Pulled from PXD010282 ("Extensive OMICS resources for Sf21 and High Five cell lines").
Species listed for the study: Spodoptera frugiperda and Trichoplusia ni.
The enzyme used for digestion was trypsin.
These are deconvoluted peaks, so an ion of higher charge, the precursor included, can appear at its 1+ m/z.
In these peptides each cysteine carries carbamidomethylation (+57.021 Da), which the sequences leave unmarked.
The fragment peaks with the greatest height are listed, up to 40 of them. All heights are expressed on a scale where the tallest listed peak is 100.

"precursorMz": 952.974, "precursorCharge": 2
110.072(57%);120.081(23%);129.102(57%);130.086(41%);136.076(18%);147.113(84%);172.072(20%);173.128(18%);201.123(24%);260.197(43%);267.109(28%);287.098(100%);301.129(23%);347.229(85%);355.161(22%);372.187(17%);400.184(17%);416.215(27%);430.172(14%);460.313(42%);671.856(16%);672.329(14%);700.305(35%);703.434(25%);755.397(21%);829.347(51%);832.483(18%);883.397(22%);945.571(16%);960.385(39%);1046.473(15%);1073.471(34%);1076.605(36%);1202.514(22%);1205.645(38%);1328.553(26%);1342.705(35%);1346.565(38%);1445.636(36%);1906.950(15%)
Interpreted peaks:
147.11	y1
260.20	y2
347.23	y3
460.31	y4
703.43	y7
832.48	y8
1076.61	y10
1205.65	y11
1342.71	y12
671.86	y12(2+)
172.07	b2
287.10	b3
400.18	b4
700.31	b6
829.35	b7
960.39	b8
1073.47	b9
1202.51	b10
1346.57	b12
1445.64	b13
129.10	y1-18
130.09	y1-17
1328.55	b12-18
372.19	a4
173.13	internal-IS-28
201.12	internal-IS
267.11	internal-HE
301.13	internal-YH
430.17	internal-YHE
110.07	imm. H
136.08	imm. Y
Interpretation: GNDLYHEMIESGVISLK (confidence 99%)
Mods: none; Calculated mass: 1903.9350 Da; Matched intensity: 87%; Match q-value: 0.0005; Order not shown by the fragments: G1-N2, S11-G12